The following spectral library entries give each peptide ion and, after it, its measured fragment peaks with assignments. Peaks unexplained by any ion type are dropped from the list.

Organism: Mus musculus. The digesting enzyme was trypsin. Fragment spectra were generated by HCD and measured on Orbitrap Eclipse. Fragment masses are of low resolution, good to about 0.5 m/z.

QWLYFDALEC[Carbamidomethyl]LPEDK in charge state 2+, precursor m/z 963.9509
1. 262.12 29 y2
2. 287.15 43 a2
3. 297.23 23 b2-H2O
4. 315.16 41 b2
5. 374.20 12 y3-NH3
6. 410.21 20 b3-H2O
7. 411.23 41 b3-NH3
8. 412.23 12 b3-NH3 M+1
9. 428.32 34 b3
10. 470.21 13 y4-H2O
11. 488.34 100 y4
12. 489.49 26 y4 M+1
13. 493.19 7 y8-H2O++
14. 574.21 14 b4-NH3
15. 601.35 12 y5
16. 721.27 8 b5-NH3
17. 761.36 19 y6
18. 835.35 13 b6-H2O
19. 836.36 14 b6-NH3
20. 837.48 8 b6-NH3 M+1
21. 890.45 26 y7
22. 891.38 13 y7 M+1
23. 907.34 10 b7-NH3
24. 955.44 46 precursor-H2O++
25. 1003.40 13 y8
26. 1074.44 10 y9
ID confidence: 0.99